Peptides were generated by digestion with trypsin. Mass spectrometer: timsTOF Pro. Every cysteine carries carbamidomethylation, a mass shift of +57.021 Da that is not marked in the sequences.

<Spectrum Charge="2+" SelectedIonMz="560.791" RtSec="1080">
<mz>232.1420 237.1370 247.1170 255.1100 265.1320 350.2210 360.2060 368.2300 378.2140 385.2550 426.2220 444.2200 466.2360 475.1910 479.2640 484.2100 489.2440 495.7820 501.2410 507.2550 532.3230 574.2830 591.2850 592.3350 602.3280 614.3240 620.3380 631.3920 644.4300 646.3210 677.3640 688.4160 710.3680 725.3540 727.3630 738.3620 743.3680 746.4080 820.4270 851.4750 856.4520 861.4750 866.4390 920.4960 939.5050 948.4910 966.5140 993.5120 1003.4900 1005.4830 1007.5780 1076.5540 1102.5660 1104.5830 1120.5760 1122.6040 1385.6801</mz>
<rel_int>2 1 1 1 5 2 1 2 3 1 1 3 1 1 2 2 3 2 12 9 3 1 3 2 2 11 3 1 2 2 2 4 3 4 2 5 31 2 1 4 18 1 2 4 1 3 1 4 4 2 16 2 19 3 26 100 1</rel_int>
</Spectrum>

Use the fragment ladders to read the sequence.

The precursor m/z of 560.791 at charge 2+ translates to a neutral mass of 1119.567 Da.

With water plus a proton (19.018) as the starting point, the y ladder from the C-terminus reads:
y2 232.1420: +213.1242 = a gap that could be G + R, or N + V
y4 444.2200: +212.0780 = a gap that could be D + P
y5 501.2410: +57.0210 = G
y6 614.3240: +113.0830 = L/I
y7 743.3680: +129.0440 = E
y8 856.4520: +113.0840 = L/I
y9 993.5120: +137.0600 = H
From the final y ion to the whole peptide (MH+): 127.06 = V with the terminal +27.99

b-ion ladder, read starting at the N-terminus, from a single proton (1.007):
b2 265.1320: +264.1247 = a gap that could be T + Y
b3 378.2140: +113.0820 = L/I
b4 507.2550: +129.0410 = E
b5 620.3380: +113.0830 = L/I
b6 677.3640: +57.0260 = G

The steps fix [Formyl]-VHLELG[gap 212.0780][gap 213.1242], where a mass stands for residues that they leave open. Read L as L or I.

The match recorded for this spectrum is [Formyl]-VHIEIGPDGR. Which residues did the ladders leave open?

PD weighs 212.080, for the gap of 212.0780.
GR weighs 213.123, for the gap of 213.1242.
Total: 1119.567 Da calculated, 1119.567 Da from the precursor.

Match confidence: good, 85%
Identified fragments:
743.3680 y7
1120.5760 precursor
856.4520 y8
501.2410 y5
614.3240 y6
507.2550 b4
265.1320 b2
725.3540 y7-H2O
993.5120 y9
620.3380 b5
378.2140 b3
444.2200 y4
489.2440 b4-H2O
479.2640 a4
232.1420 y2
677.3640 b6
602.3280 b5-H2O
350.2210 a3
484.2100 y5-NH3
237.1370 a2
247.1170 b2-H2O
360.2060 b3-H2O